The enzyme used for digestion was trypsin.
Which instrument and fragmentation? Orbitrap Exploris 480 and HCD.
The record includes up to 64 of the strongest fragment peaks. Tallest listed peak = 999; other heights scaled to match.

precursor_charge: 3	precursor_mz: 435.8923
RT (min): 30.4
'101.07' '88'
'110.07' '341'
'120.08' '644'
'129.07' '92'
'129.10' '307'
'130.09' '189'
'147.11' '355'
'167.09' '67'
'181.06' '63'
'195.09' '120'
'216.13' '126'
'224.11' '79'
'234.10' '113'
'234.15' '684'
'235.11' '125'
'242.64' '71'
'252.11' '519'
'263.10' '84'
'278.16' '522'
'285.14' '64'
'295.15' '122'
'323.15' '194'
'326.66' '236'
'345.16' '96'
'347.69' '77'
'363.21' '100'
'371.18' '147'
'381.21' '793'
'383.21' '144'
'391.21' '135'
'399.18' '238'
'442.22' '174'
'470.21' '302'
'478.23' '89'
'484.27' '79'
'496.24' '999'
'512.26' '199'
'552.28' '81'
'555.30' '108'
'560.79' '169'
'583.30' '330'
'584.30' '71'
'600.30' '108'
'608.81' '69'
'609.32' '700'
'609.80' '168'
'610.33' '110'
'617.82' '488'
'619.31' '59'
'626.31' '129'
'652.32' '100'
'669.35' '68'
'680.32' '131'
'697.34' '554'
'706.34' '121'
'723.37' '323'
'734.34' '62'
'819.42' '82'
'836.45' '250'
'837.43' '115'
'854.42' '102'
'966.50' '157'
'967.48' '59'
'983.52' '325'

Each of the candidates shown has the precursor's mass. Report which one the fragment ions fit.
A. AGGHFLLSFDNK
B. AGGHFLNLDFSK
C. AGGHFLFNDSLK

Choose B, AGGHFLNLDFSK.

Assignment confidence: 99%
Marked peaks:
496.24 y4
381.21 y3
234.15 y2
120.08 imm F
697.34 b7
252.11 int. GGH
617.82 y11 2+
147.11 y1
110.07 imm H
583.30 b6
983.52 y8
723.37 y6
129.10 y1-H2O
470.21 b5
836.45 y7
399.18 int. GGHF
512.26 int. HFLN
323.15 b4
130.09 y1-NH3
442.22 a5
560.79 y9 2+
966.50 y8-NH3
216.13 y2-H2O
235.11 int. FS
295.15 a4
706.34 y6-NH3
195.09 int. GH
555.30 a6
129.07 b2
478.23 y4-H2O
101.07 a2
263.10 int. DF
819.42 y7-NH3
552.28 y9-NH3 2+
608.81 y11-H2O 2+
669.35 a7
167.09 int. GH-CO
285.14 int. HF